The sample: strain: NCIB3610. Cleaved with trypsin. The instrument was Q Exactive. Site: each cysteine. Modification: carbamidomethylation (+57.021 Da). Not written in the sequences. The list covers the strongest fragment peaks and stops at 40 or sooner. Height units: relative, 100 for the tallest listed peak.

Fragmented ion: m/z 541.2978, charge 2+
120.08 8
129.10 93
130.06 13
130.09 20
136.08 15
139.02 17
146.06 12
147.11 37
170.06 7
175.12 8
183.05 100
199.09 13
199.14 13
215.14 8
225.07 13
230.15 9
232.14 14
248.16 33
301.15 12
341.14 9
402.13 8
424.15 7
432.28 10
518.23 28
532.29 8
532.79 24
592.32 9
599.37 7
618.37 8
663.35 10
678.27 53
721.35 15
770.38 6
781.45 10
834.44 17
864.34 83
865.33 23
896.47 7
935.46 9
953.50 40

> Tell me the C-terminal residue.
Lysine [K].

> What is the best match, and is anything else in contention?
KGDYSVALTK
Estimated confidence: confident

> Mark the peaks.
129.10 y1-H2O; 130.09 y1-NH3; 136.08 imm(Y); 147.11 y1; 230.15 y2-H2O; 248.16 y2; 301.15 b3; 432.28 y4; 532.29 parent-H2O++; 721.35 b7; 781.45 y7; 834.44 b8; 896.47 y8; 953.50 y9

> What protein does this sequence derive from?
Uncharacterized protein YbfJ (ybfJ, O31451), residues 97 to 106.

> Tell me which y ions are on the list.
y1, y2, y4, y7, y8 and y9.

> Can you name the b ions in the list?
b3, b7 and b8.

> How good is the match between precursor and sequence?
A theoretical m/z of 541.2980 puts the error at -0.4 ppm.